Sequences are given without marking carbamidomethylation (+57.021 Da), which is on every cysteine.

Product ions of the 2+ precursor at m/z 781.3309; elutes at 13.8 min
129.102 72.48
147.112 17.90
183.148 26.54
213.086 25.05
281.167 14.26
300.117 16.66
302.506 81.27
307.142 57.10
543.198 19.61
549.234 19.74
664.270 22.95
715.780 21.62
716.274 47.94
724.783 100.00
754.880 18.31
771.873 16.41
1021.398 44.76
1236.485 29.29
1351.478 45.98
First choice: LPDSQDNQDNQCK
Chance of being right: 0.99
Mods: only the fixed ones
Formula: C60H96N20O27S
Intensity explained: 72%
Bonds covered: 6 of 12
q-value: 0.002
Order taken from the database: P2-D3, S4-Q5, D6-Q8, D9-Q11
Peak labels: 724.783 [y12++]; 129.102 [y1-H2O]; 307.142 [y2]; 716.274 [y12-NH3++]; 1021.398 [y8]; 1236.485 [y10]; 183.148 [a2]; 213.086 [int PD]; 664.270 [y5]; 715.780 [y12-H2O++]; 543.198 [int PDSQD]; 147.112 [y1]; 300.117 [int PDS]

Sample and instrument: Taxonomy: Nasonia vitripennis. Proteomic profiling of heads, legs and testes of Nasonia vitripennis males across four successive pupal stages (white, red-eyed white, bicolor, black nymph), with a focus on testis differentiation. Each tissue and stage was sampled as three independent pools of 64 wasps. Protease: trypsin. Instrument = Q Exactive HF.